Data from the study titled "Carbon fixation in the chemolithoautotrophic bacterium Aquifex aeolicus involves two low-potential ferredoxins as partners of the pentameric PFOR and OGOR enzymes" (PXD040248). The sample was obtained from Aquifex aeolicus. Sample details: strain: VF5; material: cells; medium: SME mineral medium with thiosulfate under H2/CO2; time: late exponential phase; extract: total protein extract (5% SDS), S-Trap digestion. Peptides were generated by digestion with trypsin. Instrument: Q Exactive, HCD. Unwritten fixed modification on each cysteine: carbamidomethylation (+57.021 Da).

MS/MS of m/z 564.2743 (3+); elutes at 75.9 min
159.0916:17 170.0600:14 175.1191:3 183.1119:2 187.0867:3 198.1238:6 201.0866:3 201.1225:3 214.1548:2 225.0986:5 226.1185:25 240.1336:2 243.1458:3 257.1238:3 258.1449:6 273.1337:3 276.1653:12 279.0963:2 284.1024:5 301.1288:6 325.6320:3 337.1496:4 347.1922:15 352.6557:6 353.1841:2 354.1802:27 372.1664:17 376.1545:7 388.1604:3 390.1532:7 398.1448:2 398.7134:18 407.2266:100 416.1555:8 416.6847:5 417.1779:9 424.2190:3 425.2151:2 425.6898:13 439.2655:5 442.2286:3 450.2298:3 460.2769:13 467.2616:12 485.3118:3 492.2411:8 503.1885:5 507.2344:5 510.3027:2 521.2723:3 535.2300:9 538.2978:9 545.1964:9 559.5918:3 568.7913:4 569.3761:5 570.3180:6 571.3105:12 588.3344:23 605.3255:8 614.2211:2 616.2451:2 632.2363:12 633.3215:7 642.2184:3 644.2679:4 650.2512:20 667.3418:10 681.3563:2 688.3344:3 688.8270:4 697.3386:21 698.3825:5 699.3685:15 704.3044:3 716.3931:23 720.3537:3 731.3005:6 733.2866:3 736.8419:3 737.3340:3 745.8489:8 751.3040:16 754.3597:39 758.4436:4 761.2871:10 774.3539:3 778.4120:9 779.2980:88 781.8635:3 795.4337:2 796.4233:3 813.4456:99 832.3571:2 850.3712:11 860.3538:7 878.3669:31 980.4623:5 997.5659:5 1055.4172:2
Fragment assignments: 347.1922 [y3 +AEK], 460.2769 [y4 +I], 588.3344 [y5 +Q], 716.3931 [y6 +Q], 813.4456 [y7 +P], 407.2266 [y7(2+)], 372.1664 [b3 +FSH], 535.2300 [b4 +Y], 650.2512 [b5 +D], 325.6320 [b5(2+)], 779.2980 [b6 +E], 390.1532 [b6(2+)], 878.3669 [b7 +V], 258.1449 [y2-18], 571.3105 [y5-17], 698.3825 [y6-18], 699.3685 [y6-17], 795.4337 [y7-18], 796.4233 [y7-17], 398.7134 [y7-17(2+)], 761.2871 [b6-18], 860.3538 [b7-18], 507.2344 [a4], 751.3040 [a6], 850.3712 [a7], 198.1238 [int. PQ-28], 201.0866 [int. AE], 225.0986 [int. SH], 226.1185 [int. PQ], 257.1238 [int. QQ], 279.0963 [int. YD], 388.1604 [int. SHY], 416.1555 [int. HYD], 442.2286 [int. QIAE], 467.2616 [int. PQQI], 503.1885 [int. SHYD], 538.2978 [int. PQQIA], 545.1964 [int. HYDE], 667.3418 [int. PQQIAE]
ID: FSHYDEVPQQIAEK (confident, 99%)
Formula: C76H111N19O25
Theoretical neutral mass: 1689.7999 Da
Explained intensity: 64%
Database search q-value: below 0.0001
Protein: Elongation factor G (fusA, O66428)
Residues: 675-688
Organism: Aquifex aeolicus
Neutral mass: 1689.801 Da
Stretches of unproven order: F1-H3, A12-K14
Likely interfering peptide: WNQERPYDISETR (3+, m/z 565.27): 175.1191 [y1], 276.1653 [y2], 301.1288 [b2], 492.2411 [y4], 605.3255 [y5], 720.3537 [y6], 980.4623 [y8]